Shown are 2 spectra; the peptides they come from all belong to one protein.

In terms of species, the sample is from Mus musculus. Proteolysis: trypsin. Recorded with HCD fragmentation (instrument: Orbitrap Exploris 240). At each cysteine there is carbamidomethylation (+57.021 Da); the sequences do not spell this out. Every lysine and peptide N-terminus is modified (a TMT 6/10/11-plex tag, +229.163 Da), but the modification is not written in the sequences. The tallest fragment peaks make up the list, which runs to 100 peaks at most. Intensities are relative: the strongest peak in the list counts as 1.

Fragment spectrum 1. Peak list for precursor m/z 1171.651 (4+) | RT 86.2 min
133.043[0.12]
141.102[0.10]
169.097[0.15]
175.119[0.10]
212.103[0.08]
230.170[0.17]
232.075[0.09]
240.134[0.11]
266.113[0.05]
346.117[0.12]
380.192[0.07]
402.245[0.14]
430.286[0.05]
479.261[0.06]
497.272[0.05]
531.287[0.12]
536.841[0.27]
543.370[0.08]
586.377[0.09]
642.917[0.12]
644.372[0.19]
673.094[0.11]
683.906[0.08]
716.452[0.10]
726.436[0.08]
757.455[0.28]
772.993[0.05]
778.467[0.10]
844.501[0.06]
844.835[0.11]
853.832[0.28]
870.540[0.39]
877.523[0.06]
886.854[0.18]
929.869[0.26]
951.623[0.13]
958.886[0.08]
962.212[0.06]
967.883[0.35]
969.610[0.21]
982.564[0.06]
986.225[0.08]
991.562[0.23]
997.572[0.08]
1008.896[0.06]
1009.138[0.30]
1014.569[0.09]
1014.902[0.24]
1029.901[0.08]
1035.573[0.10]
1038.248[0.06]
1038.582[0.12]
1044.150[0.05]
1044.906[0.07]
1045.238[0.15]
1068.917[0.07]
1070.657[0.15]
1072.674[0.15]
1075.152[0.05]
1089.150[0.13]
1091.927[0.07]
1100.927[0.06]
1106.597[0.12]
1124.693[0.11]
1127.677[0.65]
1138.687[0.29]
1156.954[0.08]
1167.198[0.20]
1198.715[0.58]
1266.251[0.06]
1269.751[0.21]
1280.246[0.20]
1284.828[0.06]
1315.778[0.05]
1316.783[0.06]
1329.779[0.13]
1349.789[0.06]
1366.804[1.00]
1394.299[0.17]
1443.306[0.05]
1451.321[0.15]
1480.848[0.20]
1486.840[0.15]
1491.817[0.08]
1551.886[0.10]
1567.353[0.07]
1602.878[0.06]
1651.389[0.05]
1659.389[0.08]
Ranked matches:
1. SLLGKDVLFLKDCVGPEVENACANPAAGTVILLENLR | 99%
Peak assignments: imm(C(cam)) at 133.043 | int(PA-CO) at 141.102 | int(PA) at 169.097 | y1 at 175.119 | int(NP) at 212.103 | whole tag at 230.170 | int(AC) at 232.075 | int(PAA) at 240.134 | int(NAC) at 346.117 | y3 at 402.245 | b2 at 430.286 | int(PAAGTV) at 497.272 | y4 at 531.287 | b6++ at 536.841 | b3 at 543.370 | b7++ at 586.377 | b8++ at 642.917 | y5 at 644.372 | b12+++ at 673.094 | y13++ at 683.906 | b9++ at 716.452 | b13+++ at 726.436 | y6 at 757.455 | b10++ at 772.993 | b15+++ at 778.467 | b17+++ at 853.832 | y7 at 870.540 | b18+++ at 886.854 | b19+++ at 929.869 | b11++ at 951.623 | b20+++ at 967.883 | y8 at 969.610 | b21+++ at 991.562 | b12++ at 1009.138 | b22+++ at 1044.906 | b22+++ iso1 at 1045.238 | y9 at 1070.657 | b6 at 1072.674 | b13++ at 1089.150 | b24+++ at 1106.597 | y10 at 1127.677 | b14++ at 1138.687 | b15++ at 1167.198 | y11 at 1198.715 | y12 at 1269.751 | b17++ at 1280.246 | b8 at 1284.828 | b18++ at 1329.779 | y13-NH3 at 1349.789 | y13 at 1366.804 | b19++ at 1394.299 | b20++ at 1451.321 | y14 at 1480.848 | b21++ at 1486.840 | y15 at 1551.886 | b24++ at 1659.389

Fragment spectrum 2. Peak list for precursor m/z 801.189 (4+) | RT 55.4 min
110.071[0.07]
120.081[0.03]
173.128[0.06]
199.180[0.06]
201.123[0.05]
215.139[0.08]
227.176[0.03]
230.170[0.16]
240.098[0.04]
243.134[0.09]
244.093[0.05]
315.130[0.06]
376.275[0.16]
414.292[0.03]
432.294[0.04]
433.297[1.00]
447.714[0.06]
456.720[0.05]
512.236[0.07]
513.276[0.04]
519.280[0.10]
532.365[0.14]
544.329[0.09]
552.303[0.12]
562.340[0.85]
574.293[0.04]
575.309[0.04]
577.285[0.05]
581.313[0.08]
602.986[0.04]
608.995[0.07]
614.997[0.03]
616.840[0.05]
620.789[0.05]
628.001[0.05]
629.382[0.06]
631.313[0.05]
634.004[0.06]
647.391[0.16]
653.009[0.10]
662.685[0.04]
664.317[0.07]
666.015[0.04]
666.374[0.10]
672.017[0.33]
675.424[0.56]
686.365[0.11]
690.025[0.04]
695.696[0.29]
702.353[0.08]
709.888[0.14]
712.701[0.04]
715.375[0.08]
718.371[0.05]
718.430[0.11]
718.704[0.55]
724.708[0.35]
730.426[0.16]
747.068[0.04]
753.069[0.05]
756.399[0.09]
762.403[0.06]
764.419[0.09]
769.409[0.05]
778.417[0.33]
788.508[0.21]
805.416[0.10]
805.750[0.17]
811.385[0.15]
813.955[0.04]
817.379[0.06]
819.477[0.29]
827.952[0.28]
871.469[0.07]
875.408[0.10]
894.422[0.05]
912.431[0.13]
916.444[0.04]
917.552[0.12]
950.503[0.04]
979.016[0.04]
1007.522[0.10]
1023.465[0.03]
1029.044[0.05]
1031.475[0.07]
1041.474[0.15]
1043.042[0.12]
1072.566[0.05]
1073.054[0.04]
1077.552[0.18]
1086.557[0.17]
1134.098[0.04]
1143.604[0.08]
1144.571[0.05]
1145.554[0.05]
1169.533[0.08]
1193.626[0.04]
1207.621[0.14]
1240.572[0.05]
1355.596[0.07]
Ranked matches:
1. WNTEDKVSHVSTGGGASLELLEGK | 99%
Peak assignments: imm(H) at 110.071 | int(SL-CO) at 173.128 | int(LL-CO) at 199.180 | int(SL) at 201.123 | int(LE-CO) at 215.139 | int(LL) at 227.176 | whole tag at 230.170 | int(LE) at 243.134 | y1 at 376.275 | y2 at 433.297 | b9+++ at 519.280 | y3-H2O at 544.329 | b10+++ at 552.303 | y3 at 562.340 | b11+++ at 581.313 | b12+++ at 614.997 | b6++ at 616.840 | b13+++ at 634.004 | b14+++ at 653.009 | b7++ at 666.374 | b15+++ at 672.017 | y4 at 675.424 | b16+++ at 695.696 | b8++ at 709.888 | b17+++ at 724.708 | b18+++ at 762.403 | b9-H2O++ at 769.409 | b9++ at 778.417 | y5 at 788.508 | b19+++ at 805.416 | b19+++ iso1 at 805.750 | b10++ at 827.952 | b11++ at 871.469 | b5 at 875.408 | y6 at 917.552 | b13++ at 950.503 | b14++ at 979.016 | b15++ at 1007.522 | b16++ at 1043.042 | b17-H2O++ at 1077.552 | b17++ at 1086.557 | b18-H2O++ at 1134.098 | b19++ at 1207.621
Likely interfering peptide: MTDSFTEQADQVTADVGK (3+), giving y3 at 532.365 | b3 at 577.285 | y4 at 647.391 | b4 at 664.317 | y5 at 718.430 | b5 at 811.385 | y6 at 819.477 | b6 at 912.431 | b7 at 1041.474 | b8 at 1169.533 | b9 at 1240.572 | b10 at 1355.596

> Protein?
Phosphoglycerate kinase 1 (Pgk1, P09411).

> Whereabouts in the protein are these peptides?
SLLGKDVLFLKDCVGPEVENACANPAAGTVILLENLR (87-123), WNTEDKVSHVSTGGGASLELLEGK (383-406).

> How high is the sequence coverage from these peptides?
Coverage: 61 of 417 residues, 15%.